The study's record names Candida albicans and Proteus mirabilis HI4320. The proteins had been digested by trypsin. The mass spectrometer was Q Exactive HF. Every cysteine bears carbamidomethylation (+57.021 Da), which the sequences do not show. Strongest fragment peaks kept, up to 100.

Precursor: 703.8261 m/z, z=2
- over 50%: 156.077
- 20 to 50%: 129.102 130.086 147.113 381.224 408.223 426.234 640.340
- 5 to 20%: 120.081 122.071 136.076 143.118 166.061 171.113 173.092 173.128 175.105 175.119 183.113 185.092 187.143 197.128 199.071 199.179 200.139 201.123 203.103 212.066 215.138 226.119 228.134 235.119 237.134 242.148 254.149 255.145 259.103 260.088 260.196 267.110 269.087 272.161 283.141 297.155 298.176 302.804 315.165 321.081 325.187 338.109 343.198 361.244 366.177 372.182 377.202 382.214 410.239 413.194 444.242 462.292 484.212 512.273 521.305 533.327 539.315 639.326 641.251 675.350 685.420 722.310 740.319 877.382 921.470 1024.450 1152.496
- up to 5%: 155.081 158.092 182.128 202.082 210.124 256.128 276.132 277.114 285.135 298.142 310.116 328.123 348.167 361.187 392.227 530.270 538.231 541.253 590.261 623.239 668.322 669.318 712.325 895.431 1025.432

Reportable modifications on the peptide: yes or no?
Modifications to report: none.

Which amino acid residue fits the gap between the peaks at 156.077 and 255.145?
The gap comes to 99.068. The residue that fits is valine (V), residue mass 99.068.

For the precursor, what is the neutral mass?
The calculation (m/z − 1.00728) × 2 returns 1405.638 Da.

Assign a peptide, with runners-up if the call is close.
TTGDHEVHFQVH (high, 99%)

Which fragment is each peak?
{"156.077": "y1", "255.145": "y2", "120.081": "immonium F", "740.319": "b7", "641.251": "b6", "877.382": "b8", "366.177": "y3-NH3", "185.092": "b2-H2O", "237.134": "y2-H2O", "203.103": "b2", "722.310": "b7-H2O", "413.194": "int. HFQ", "1152.496": "b10", "175.105": "a2", "1024.450": "b9", "895.431": "y7", "310.116": "int. GDH", "530.270": "y4", "623.239": "b6-H2O", "712.325": "a7"}

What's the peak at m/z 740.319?
m/z 740.319 corresponds to b7, i.e. the first 7 residues (TTGDHEV), charge 1+.